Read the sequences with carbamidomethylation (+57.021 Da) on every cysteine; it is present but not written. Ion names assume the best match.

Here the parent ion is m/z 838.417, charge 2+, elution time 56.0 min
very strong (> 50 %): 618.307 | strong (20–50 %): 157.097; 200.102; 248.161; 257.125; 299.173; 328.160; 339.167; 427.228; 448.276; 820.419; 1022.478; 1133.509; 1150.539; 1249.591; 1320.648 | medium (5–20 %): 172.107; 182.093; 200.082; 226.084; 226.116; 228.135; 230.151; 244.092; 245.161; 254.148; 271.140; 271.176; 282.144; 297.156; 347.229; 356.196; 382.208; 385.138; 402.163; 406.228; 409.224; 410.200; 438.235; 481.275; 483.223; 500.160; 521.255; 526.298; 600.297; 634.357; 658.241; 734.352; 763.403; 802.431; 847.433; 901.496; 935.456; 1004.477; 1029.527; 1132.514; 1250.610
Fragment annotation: y9 1022.478 | y10 1150.539 | y11 1249.591 | b5 427.228 | int. GAQA 328.160 | y10-NH3 1133.509 | int. GAQ 257.125 | int. AQ 200.102 | y12 1320.648 | y2 248.161 | y7 820.419 | b2 157.097 | y4 448.276 | int. QAV 299.173 | b4-NH3 339.167 | y8 935.456 | y5 634.357 | b3 228.135 | y3 347.229 | y10-H2O 1132.514 | b6 526.298 | b4 356.196 | y9-H2O 1004.477 | int. AQA 271.140 | y2-H2O 230.151 | b5-H2O 409.224 | b5-NH3 410.200 | int. AQ-CO 172.107 | y6 763.403
Call: VGAQAVQSDGEWTVTK [99%]
Elemental formula: C72H114N20O26
Matched intensity: 64%
Bonds covered: 13 of 15
Source protein: 2-methylaconitate cis-trans isomerase PrpF (Rmet_1584, Q1LN09)
Location: 360-375
Protein's organism: Cupriavidus metallidurans
Order not fixed by the main ion series: V1-G2, T15-K16

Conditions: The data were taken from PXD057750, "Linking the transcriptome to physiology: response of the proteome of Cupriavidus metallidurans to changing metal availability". Biological source: Cupriavidus metallidurans CH34. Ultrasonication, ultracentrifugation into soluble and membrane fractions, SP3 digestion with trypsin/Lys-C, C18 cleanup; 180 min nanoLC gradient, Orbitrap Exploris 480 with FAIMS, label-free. Sample conditions: medium: Tris-buffered mineral salt medium with sodium gluconate. Enzymatic digestion was performed using trypsin. Instrument: Orbitrap Exploris 480, HCD.